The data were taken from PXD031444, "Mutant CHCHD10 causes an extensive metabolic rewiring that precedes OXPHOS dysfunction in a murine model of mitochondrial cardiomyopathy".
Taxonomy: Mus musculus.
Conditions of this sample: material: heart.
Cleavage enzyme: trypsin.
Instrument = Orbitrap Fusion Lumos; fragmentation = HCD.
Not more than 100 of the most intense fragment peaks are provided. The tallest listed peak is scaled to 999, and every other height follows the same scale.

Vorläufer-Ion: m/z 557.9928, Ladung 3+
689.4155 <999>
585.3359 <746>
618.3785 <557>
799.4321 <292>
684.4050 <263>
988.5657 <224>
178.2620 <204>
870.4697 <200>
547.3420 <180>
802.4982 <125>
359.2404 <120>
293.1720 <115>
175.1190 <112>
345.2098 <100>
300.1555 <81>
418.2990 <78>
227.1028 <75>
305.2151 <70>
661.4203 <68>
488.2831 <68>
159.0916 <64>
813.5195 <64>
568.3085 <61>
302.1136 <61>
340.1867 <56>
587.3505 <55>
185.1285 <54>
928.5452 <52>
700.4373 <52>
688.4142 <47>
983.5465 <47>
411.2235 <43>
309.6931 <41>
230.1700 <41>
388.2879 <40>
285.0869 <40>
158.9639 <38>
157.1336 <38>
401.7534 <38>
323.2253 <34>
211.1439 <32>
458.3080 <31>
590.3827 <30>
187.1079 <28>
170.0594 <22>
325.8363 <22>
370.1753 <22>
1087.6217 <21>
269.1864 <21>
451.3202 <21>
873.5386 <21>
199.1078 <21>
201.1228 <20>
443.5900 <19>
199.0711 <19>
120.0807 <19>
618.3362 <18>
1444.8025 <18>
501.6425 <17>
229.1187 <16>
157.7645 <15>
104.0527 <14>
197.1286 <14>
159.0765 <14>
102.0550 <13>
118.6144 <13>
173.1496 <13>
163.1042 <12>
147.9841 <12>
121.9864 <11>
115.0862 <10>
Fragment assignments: y1 175.12, y3 359.24, y4 488.28, y5 585.34, y5²⁺ 293.17, y6 684.41, y7 799.43, y8 870.47, y9 983.55, b1 418.30, b2 547.34, b3 618.38, b4 689.42, b5 802.50, b6 873.54, b7 988.57, y5-NH3 568.31, a3 590.38, a4 661.42, AL-CO internal 157.13, AL internal 185.13, VP internal 197.13, PE-CO internal 199.11, PE internal 227.10, LAD internal 300.16, PEL internal 340.19, PELA internal 411.22, E immonium 102.06, whole tag 305.22
Rank 1: [TMTpro]-LEAALADVPELAR (prob. 0.99)
PTMs: a TMTpro tag on the N-terminus; Calculated mass: 1670.9528 Da; Mass error: +2.3 ppm; Explained intensity: 77%; Precursor neutral mass: 1670.957 Da